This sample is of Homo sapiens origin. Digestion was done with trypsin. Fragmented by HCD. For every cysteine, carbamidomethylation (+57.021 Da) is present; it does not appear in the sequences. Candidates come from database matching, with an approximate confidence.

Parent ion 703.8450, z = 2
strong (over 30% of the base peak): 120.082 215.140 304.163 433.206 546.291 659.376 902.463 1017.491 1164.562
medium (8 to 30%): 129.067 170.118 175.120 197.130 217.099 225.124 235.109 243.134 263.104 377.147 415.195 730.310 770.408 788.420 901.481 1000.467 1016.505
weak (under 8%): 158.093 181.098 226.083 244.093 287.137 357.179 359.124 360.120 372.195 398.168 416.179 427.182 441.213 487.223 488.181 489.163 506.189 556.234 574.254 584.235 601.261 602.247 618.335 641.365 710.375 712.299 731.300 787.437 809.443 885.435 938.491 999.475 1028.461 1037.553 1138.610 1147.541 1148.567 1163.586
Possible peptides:
1. EIFDNQ(+0.98)LLEER: almost certain
Modified residues: deamidation on Q6; Calculated monoisotopic mass: 1405.6725 Da; Mass error: +2.1 ppm; Backbone bonds with an ion: 9 of 10; Measured neutral mass: 1405.675 Da
Peak assignments:
- 215.140: a2
- 120.082: immonium F
- 546.291: y4
- 304.163: y2
- 659.376: y5
- 1164.562: y9
- 433.206: y3
- 902.463: y7
- 1017.491: y8
- 175.120: y1
- 788.420: y6
- 263.104: int(FD)
- 243.134: b2
- 730.310: b6-18
- 770.408: y6-18
- 1000.467: y8-17
- 225.124: b2-18
- 415.195: y3-18
- 377.147: int(FDN)
- 235.109: int(FD-28)
- 885.435: y7-17
- 372.195: b3-18
- 158.093: y1-17
- 359.124: int(DNQ(+0.98))
- 506.189: int(FDNQ(+0.98))
- 357.179: int(NQ(+0.98)L)
- 1147.541: y9-17
- 244.093: int(NQ(+0.98))
- 602.247: b5-17
- 601.261: b5-18
- 487.223: b4-18
- 416.179: y3-17
- 999.475: y8-18
- 287.137: y2-17
- 641.365: y5-18